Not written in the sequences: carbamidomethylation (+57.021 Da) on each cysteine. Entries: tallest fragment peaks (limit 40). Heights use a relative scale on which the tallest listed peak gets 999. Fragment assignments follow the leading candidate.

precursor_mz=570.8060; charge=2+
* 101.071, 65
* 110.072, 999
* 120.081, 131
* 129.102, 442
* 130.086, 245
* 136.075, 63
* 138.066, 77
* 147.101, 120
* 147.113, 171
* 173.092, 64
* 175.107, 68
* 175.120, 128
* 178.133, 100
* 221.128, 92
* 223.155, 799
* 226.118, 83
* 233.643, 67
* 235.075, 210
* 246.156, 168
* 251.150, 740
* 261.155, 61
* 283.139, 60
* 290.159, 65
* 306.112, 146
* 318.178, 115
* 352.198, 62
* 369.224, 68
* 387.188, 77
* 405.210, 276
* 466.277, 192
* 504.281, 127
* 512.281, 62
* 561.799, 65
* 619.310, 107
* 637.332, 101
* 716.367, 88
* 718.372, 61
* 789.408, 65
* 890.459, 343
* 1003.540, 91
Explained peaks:
147.113  y1 +K
261.155  y2 +N
318.178  y3 +G
405.210  y4 +S
504.281  y5 +V
619.310  y6 +D
718.372  y7 +V
789.408  y8 +A
890.459  y9 +T
1003.540  y10 +L
251.150  b2 +HL
352.198  b3 +T
637.332  b6 +AVD
129.102  y1-H2O
130.086  y1-NH3
223.155  a2
561.799  parent-H2O++
173.092  internal-TA
387.188  internal-TAVD
110.072  imm(H)
Candidates: {"HLTAVDVSGNK": "99%"}
Mods: none
Precursor error: +3.5 ppm
Bond coverage: 10 of 10
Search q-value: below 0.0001
Source protein: EF-hand domain-containing protein (CHLRE_14g618750v5, A0A2K3CXT1)
Protein positions: 113-123
Order not fixed by the main ion series: none

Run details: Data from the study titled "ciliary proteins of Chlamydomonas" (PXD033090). The sample material stems from Chlamydomonas reinhardtii. Sample conditions: strain: 21gr (CC-1690, mt+); genotype: wild type; material: cilia. Cleavage enzyme: trypsin. The instrument was Q Exactive HF, and the fragmentation method was HCD.